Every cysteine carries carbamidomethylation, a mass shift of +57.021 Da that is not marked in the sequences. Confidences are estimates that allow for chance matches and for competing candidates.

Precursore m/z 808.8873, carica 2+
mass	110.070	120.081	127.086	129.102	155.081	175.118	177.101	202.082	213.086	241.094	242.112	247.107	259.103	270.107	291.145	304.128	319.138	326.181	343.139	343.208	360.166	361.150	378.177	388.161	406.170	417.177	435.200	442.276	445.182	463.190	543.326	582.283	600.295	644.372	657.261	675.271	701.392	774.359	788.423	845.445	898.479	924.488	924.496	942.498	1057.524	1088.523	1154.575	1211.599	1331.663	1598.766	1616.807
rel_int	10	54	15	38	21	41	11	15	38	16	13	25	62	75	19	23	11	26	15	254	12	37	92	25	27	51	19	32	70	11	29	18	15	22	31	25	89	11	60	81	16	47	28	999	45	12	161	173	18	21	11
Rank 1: SGGGFGPDPGSGTTVPAR
Match probability: 99%
Other contenders: n/a
Monoisotopic mass: 1615.7590 Da | Precursor error: +0.6 ppm | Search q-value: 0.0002
Marked peaks: 942.498 y10, 343.208 y3, 1211.599 y13, 1154.575 y12, 378.177 a5, 701.392 y7, 845.445 y9, 270.107 int. GPD, 445.182 b6-H2O, 259.103 b4, 788.423 y8, 120.081 F immonium, 417.177 int. FGPD, 924.488 y10-H2O, 1057.524 y11, 175.118 y1, 213.086 int. PD, 442.276 y4, 657.261 b8-H2O, 543.326 y5, 406.170 b5, 326.181 y3-NH3, 388.161 b5-H2O, 675.271 b8, 644.372 y6, 155.081 int. GP, 435.200 a6, 241.094 b4-H2O, 202.082 b3, 127.086 int. GP-CO, 242.112 int. PGS, 463.190 b6, 319.138 int. GGGF

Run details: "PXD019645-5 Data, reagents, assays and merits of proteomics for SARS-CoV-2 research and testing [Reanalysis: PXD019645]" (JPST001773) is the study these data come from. Cell lysate digested and fractionated offline (about 48 fractions); fractions analysed by LC-MS/MS on an Orbitrap Fusion Lumos, processed with MaxQuant. Protease: trypsin. Instrument: Orbitrap Fusion Lumos.